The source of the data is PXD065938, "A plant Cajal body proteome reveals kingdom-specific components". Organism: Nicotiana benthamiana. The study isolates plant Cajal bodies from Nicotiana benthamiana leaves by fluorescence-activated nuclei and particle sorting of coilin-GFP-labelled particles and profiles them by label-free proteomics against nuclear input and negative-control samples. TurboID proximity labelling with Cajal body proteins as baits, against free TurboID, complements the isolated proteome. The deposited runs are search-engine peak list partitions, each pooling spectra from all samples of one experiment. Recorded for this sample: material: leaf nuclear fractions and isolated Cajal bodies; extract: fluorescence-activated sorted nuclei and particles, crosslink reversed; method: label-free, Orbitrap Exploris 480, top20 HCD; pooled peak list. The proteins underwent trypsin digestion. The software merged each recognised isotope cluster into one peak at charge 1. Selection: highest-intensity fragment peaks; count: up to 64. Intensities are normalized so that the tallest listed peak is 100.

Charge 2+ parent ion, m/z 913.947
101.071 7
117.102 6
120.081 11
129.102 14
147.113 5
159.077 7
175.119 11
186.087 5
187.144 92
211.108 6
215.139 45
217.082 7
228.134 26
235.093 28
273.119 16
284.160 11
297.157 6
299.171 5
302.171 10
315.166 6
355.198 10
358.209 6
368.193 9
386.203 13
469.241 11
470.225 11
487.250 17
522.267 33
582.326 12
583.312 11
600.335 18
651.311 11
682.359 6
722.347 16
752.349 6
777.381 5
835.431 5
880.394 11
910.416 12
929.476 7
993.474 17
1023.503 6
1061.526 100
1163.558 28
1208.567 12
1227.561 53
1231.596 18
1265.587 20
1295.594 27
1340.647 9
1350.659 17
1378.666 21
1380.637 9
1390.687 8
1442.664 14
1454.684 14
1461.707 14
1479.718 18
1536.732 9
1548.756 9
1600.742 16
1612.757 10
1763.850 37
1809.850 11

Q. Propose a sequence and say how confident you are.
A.
1) TISANIGM[Oxidation]LGTM[Oxidation]KEITD (0.99)

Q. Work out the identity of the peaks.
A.
  159.077 int. SA
  186.087 int. AN
  187.144 a2
  215.139 b2
  217.082 y2-18
  228.134 int. NI
  235.093 y2
  273.119 int. SAN
  284.160 b3-18
  299.171 int. ANI
  302.171 b3
  355.198 b4-18
  386.203 int. ISAN
  469.241 b5-18
  470.225 b5-17
  487.250 b5
  582.326 b6-18
  583.312 b6-17
  600.335 b6
  752.349 y6
  910.416 y8
  1023.503 y9
  1163.558 y11-64
  1227.561 y11
  1340.647 y12
  1390.687 y13-64
  1454.684 y13
  1461.707 b14-18
  1479.718 b14
  1548.756 y15-64
  1612.757 y15

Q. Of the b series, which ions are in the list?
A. b2, b3, b5, b6 and b14.

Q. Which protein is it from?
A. ATP synthase subunit b, chloroplastic (atpF, Q3C1H3, Nicotiana sylvestris), residues 168 to 184; it is shared, with other genes numbering 1.